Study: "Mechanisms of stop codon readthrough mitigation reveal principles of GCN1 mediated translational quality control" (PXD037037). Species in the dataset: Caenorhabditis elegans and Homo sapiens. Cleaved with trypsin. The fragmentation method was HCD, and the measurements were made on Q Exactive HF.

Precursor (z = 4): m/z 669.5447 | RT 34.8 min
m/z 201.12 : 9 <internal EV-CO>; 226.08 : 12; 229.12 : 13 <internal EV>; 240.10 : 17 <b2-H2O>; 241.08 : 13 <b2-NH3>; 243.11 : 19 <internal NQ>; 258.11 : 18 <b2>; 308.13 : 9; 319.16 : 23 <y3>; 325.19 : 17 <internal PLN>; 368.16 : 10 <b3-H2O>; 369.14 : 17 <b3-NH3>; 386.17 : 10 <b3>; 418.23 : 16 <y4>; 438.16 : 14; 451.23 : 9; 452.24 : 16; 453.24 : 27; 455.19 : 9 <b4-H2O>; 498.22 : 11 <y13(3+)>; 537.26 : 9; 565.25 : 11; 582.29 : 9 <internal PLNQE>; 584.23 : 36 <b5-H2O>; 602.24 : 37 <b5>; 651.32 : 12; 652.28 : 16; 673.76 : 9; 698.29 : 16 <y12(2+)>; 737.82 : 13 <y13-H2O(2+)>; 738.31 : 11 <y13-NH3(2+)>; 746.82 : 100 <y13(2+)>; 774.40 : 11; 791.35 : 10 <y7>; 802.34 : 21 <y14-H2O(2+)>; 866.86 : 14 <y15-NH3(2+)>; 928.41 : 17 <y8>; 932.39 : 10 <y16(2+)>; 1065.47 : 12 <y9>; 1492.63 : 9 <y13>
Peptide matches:
- QEQSEPLNQEPSNEHHDEEVGDK (confidence 0.99)
Monoisotopic mass: 2674.1379 Da; Bonds covered: 11 of 22; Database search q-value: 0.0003; Protein: Large neutral amino acids transporter small subunit 1 (aat-3, A0A0K3AVL7); Location: 40-62; Organism: Caenorhabditis elegans; Stretches of unproven order: Q1-E2, S4-E5, P6-L7, N8-E10, S12-E14, D17-E19, G21-K23